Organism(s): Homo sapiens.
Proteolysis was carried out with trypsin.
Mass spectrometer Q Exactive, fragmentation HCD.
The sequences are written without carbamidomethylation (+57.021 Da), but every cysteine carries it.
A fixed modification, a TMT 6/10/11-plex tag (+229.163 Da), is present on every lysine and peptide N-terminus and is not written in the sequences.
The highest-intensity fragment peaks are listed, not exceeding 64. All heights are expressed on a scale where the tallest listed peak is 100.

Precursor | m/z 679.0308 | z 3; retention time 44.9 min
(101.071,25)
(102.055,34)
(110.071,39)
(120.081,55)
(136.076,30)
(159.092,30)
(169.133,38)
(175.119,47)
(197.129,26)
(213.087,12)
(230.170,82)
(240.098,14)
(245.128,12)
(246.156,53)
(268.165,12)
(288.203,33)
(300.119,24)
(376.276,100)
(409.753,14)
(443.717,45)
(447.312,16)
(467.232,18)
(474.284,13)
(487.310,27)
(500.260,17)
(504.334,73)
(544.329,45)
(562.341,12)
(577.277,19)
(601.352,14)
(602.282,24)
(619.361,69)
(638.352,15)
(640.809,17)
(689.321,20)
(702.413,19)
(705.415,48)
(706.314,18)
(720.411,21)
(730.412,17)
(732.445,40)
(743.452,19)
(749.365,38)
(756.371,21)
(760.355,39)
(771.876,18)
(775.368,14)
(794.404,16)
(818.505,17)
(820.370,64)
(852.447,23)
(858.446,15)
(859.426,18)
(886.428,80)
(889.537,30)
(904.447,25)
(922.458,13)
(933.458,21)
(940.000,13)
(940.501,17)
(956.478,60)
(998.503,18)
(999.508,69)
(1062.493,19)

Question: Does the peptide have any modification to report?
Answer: Yes. Modification list: oxidation on M1.

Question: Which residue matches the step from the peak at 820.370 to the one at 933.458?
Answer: Gap: 113.088 | Match: leucine or isoleucine (L/I) | Residue mass: 113.084

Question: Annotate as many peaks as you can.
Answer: 101.071 (Imm-Q), 102.055 (Imm-E), 230.170 (tag ion), 376.276 (y1), 487.310 (y2-NH3), 504.334 (y2), 601.352 (y3-H2O), 619.361 (y3), 732.445 (y4), 756.371 (b5-CH4SO), 820.370 (b5), 933.458 (b6), 998.503 (b7-CH4SO), 1062.493 (b7)

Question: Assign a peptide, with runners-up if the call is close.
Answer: M[Oxidation]EAENLEQLIDQK (confidence 99%)

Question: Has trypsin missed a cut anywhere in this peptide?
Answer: Missed sites: 0.

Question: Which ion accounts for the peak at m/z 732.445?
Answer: The signal at m/z 732.445 is annotated y4: the last 4 residues (IDQK), charge 1+.